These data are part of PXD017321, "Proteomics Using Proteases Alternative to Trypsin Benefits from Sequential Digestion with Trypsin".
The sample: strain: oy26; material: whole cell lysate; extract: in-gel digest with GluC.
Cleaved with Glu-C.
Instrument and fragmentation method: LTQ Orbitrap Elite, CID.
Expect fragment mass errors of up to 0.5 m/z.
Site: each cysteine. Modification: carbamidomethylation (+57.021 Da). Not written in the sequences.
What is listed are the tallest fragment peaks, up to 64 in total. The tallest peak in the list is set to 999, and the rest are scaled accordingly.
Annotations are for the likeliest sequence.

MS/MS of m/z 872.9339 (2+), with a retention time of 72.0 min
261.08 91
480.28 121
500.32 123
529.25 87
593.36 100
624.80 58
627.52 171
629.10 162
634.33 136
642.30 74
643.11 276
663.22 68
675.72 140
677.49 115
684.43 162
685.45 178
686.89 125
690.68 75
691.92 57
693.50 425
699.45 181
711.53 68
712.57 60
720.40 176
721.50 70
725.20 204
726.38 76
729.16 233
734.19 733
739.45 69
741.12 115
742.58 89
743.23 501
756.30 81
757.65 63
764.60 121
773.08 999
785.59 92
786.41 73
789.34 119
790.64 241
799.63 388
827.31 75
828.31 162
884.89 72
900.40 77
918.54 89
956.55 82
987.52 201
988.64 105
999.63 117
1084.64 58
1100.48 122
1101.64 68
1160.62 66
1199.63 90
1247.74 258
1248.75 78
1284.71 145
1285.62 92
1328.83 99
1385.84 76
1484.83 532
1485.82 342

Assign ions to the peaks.
y2 = 261.08, y7 = 789.34, y8 = 918.54, y10 = 1160.62, y11 = 1247.74, y14^2 = 773.08, b7 = 699.45, b8 = 827.31, b9 = 956.55, b10 = 1084.64, b11 = 1199.63, b12 = 1328.83, b13 = 1385.84, b13^2 = 693.50, b14 = 1484.83, b14^2 = 743.23, b15^2 = 799.63, y8-18 = 900.40, b5-18 = 480.28, b14-18^2 = 734.19, y11 13C = 1248.75, b14 13C = 1485.82

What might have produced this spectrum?
SLPTVSNQEKDEGVIE, probability 99%